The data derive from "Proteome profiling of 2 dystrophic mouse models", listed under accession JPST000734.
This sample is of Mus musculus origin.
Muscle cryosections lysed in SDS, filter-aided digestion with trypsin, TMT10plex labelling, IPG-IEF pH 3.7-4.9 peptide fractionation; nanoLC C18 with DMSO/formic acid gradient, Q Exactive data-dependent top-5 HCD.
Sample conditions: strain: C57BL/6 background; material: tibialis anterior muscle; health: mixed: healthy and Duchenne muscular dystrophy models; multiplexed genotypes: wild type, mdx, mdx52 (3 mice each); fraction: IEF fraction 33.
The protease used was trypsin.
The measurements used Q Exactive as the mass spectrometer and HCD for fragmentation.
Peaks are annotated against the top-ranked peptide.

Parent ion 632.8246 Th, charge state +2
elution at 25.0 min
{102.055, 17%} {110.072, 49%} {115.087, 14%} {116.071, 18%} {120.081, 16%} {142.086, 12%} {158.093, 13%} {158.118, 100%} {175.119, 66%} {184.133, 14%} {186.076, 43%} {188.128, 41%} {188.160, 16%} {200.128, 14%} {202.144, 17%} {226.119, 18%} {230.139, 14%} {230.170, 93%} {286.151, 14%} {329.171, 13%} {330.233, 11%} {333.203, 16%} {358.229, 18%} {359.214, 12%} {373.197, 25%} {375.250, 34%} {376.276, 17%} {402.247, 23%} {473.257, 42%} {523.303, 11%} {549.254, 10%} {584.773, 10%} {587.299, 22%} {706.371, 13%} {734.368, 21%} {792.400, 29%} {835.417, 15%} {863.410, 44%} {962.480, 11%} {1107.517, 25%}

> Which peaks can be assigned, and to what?
175.119 -> y1 +R; 402.247 -> y3 +VQ; 792.400 -> y6 +NFE; 358.229 -> b1 +[TMT6plex]-Q; 473.257 -> b2 +D; 587.299 -> b3 +N; 734.368 -> b4 +F; 863.410 -> b5 +E; 962.480 -> b6 +V; 158.093 -> y1-NH3; 286.151 -> y2-NH3; 330.233 -> a1; 706.371 -> a4; 835.417 -> a5; 102.055 -> immonium E; 120.081 -> immonium F; 230.170 -> cleaved tag

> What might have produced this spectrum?
[TMT6plex]-QDNFEVQR
ID confidence: 0.90

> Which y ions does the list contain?
y1, y3 and y6.

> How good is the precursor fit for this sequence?
The deviation from the calculated m/z of 632.8278 is -5.1 ppm.

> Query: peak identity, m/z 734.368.
m/z: 734.368 | Ion: b4 | Description: the first 4 residues (QDNF), charge 1+